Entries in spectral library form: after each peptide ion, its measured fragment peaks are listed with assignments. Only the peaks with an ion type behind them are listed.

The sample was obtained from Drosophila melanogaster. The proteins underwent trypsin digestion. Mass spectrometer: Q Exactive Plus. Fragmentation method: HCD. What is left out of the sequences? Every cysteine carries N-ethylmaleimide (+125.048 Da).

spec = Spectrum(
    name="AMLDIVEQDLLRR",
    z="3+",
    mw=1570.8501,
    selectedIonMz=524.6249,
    x=[685.394, 628.852, 571.338, 175.090, 203.085, 514.796, 175.119, 750.915, 229.118, 400.741, 465.263, 201.123, 557.390, 912.493, 279.198, 1011.557, 112.087, 342.203, 676.883, 620.338, 431.196, 783.448],
    rel_int=[999, 618, 427, 382, 229, 185, 151, 91, 76, 64, 64, 59, 50, 39, 35, 28, 27, 24, 23, 21, 20, 20],
    assignment=["y11²⁺", "y10²⁺", "y9²⁺", "a2", "b2", "y8²⁺", "y1", "y12²⁺", "internal LD", "y6²⁺", "y7²⁺", "internal LD-CO", "y4", "y7-NH3", "y4²⁺", "y8-NH3", "R-NH3 immonium", "internal LDI", "y11-NH3²⁺", "y10-NH3²⁺", "b4", "y6-NH3"]
)
Assignment confidence: 99%

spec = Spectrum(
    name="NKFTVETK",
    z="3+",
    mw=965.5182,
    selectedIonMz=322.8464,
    x=[72.082, 359.193, 84.081, 147.113, 129.103, 248.161, 130.086, 377.203, 491.261, 120.081, 74.061, 473.251, 102.055, 87.056, 84.045, 243.145, 226.119, 201.123, 476.272, 372.203, 229.118, 180.100, 230.150, 474.235, 237.129, 173.129, 390.213],
    rel_int=[999, 538, 381, 357, 327, 264, 173, 169, 165, 157, 156, 111, 101, 85, 78, 76, 54, 54, 51, 42, 42, 40, 39, 37, 37, 33, 31],
    assignment=["V immonium", "y3-H2O", "K-NH3 immonium", "y1", "y1-H2O", "y2", "y1-NH3", "y3", "b4", "F immonium", "y1²⁺", "b4-H2O", "E immonium", "a1", "E-H2O immonium", "b2", "b2-NH3", "internal TV", "y4", "b3-H2O", "internal VE", "y3-H2O²⁺", "y2-H2O", "b4-NH3", "b4-H2O²⁺", "internal TV-CO", "b3"]
)
Assignment confidence: 99%